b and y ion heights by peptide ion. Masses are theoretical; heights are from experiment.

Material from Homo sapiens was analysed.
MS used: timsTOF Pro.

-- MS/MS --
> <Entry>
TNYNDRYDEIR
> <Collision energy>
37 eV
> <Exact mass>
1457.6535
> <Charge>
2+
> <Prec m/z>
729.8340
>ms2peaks
(1284.549; 32) b10
(1171.465; 23) b9
(1042.422; 35) b8
(764.332; 6) b6
(695.336; 67) y5
(608.231; 57) b5
(417.246; 100) y3
(288.203; 73) y2
(216.098; 34) b2

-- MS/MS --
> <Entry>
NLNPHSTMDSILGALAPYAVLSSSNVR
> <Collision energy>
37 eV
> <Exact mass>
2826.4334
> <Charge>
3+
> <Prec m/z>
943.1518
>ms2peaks
(1376.753; 6) y13
(1263.669; 28) y12
(1192.632; 36) y11
(1095.579; 32) y10
(948.470; 49) b18^2+
(932.516; 25) y9
(895.409; 25) b8
(866.938; 88) b17^2+
(861.479; 16) y8
(818.412; 84) b16^2+
(809.452; 53) y16^2+
(782.893; 54) b15^2+
(762.410; 42) y7
(726.351; 73) b14^2+
(690.832; 53) b13^2+
(662.322; 77) b12^2+
(649.326; 64) y6
(605.780; 100) b11^2+
(596.820; 22) y11^2+
(562.294; 58) y5
(475.262; 45) y4

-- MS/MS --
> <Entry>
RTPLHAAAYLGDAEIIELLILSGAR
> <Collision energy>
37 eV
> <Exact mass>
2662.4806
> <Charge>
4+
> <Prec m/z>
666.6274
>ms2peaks
(1266.659; 41) b12
(971.588; 54) y9
(968.020; 57) b18^2+
(911.478; 34) b17^2+
(842.546; 36) y8
(790.415; 41) b15^2+
(747.426; 28) b7
(733.873; 63) b14^2+
(729.462; 44) y7
(669.352; 62) b13^2+
(633.833; 79) b12^2+
(616.378; 20) y6
(605.352; 52) b5
(547.809; 95) b10^2+
(503.294; 36) y5
(491.267; 90) b9^2+
(468.293; 21) b4
(409.735; 78) b8^2+
(390.210; 50) y4
(303.180; 100) b5^2+

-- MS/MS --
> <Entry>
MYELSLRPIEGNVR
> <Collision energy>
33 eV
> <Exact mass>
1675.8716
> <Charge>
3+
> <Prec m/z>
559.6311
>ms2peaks
(1053.616; 38) y9
(784.431; 81) y7
(773.423; 100) y13^2+
(691.891; 83) y12^2+
(627.370; 91) y11^2+
(570.828; 88) y10^2+
(392.719; 84) y7^2+
(295.111; 55) b2

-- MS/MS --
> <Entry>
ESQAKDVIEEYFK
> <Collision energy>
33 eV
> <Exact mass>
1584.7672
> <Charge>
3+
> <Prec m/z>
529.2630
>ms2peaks
(927.482; 33) y7
(871.452; 33) b8
(828.414; 39) y6
(758.368; 26) b7
(715.330; 100) y5
(659.299; 39) b6
(586.287; 34) y4
(544.273; 29) b5
(457.245; 48) y3
(294.181; 15) y2

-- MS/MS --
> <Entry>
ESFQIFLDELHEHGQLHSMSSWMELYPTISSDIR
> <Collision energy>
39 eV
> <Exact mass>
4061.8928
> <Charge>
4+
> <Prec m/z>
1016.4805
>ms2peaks
(1450.144; 8) b24^2+
(1293.668; 57) y11
(1051.542; 49) y9
(980.472; 74) b8
(958.450; 85) y16^2+
(888.479; 100) y8
(791.426; 95) y7
(526.275; 76) y9^2+
(444.743; 69) y8^2+
(288.203; 71) y2

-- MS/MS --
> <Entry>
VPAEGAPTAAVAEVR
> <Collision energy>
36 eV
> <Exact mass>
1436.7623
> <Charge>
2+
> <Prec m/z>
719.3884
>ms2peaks
(1241.648; 51) y13
(1170.611; 39) y12
(1041.569; 92) y11
(984.547; 73) y10
(913.510; 99) y9
(794.404; 83) b9
(715.410; 84) y7
(644.373; 100) y6
(573.336; 76) y5
(525.267; 65) b6
(474.267; 85) y4
(454.230; 95) b5
(397.208; 59) b4
(274.187; 83) y2
(268.166; 82) b3

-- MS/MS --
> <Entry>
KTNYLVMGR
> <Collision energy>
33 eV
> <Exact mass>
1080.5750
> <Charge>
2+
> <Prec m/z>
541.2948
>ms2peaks
(953.487; 71) y8
(852.440; 58) y7
(738.397; 43) y6
(620.340; 48) b5
(575.333; 77) y5
(507.256; 100) b4
(462.249; 45) y4
(363.181; 47) y3

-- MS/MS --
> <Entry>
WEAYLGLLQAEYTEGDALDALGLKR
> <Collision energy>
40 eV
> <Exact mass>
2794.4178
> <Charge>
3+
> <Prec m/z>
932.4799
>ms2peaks
(1240.655; 57) y23^2+
(1205.137; 70) y22^2+
(1067.063; 36) y20^2+
(982.010; 68) y18^2+
(925.468; 28) y17^2+
(861.439; 49) y16^2+
(833.419; 20) b7
(663.314; 39) b5
(657.441; 54) y6
(550.230; 49) b4
(473.319; 100) y4
(387.166; 41) b3